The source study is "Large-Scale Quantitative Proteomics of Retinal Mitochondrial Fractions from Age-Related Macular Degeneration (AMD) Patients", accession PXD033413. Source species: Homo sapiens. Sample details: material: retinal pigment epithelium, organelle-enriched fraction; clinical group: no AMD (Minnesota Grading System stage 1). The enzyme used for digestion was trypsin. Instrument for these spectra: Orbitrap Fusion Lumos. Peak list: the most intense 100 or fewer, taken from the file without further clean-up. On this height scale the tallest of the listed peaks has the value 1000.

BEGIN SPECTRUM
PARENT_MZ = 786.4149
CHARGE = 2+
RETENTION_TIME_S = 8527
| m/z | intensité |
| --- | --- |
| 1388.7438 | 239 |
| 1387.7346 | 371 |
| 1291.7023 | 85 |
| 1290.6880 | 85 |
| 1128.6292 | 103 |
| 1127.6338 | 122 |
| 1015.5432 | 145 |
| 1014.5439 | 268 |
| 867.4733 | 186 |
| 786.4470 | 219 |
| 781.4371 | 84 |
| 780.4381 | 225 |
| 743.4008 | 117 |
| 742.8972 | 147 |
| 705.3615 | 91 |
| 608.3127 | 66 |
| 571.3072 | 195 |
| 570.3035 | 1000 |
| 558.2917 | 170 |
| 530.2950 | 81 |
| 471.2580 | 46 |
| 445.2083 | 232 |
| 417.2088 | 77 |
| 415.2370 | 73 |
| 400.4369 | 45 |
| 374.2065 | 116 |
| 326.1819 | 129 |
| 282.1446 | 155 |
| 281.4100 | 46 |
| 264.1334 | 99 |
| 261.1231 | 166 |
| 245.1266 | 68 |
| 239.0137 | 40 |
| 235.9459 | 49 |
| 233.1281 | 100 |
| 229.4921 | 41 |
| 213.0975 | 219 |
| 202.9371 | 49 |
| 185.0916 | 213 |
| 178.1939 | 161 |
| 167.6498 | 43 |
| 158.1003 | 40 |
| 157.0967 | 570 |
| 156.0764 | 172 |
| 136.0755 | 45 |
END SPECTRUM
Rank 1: SPPYIFSPIPFLGH
Certainty: 0.99
Modified residues: none
Formula: C79H110N16O18
Monoisotopic mass: 1570.8184 Da
Intensity explained: 88%
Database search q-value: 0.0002
Protein match: Lanosterol 14-alpha demethylase (CYP51A1, Q16850)
Position in protein: 66-79
Cleavage: one end was not made by the enzyme
Order not fixed by the main ion series: P8-I9, P10-F11
Interpreted peaks: 136.0755 is imm. Y | 156.0764 is y1+ | 157.0967 is a2+ | 158.1003 is a2+ 13C | 185.0916 is b2+ | 213.0975 is y2+ | 233.1281 is int PY-CO | 245.1266 is int PF | 261.1231 is int PY | 264.1334 is b3-H2O+ | 282.1446 is b3+ | 326.1819 is y3+ | 374.2065 is int PYI | 415.2370 is int PFLG | 445.2083 is b4+ | 471.2580 is int PPYI | 530.2950 is a5+ | 558.2917 is b5+ | 570.3035 is y5+ | 571.3072 is y5+ 13C | 705.3615 is b6+ | 742.8972 is y13++ | 743.4008 is y13++ 13C | 780.4381 is y7+ | 781.4371 is y7+ 13C | 867.4733 is y8+ | 1014.5439 is y9+ | 1015.5432 is y9+ 13C | 1127.6338 is y10+ | 1128.6292 is y10+ 13C | 1290.6880 is y11+ | 1291.7023 is y11+ 13C | 1387.7346 is y12+ | 1388.7438 is y12+ 13C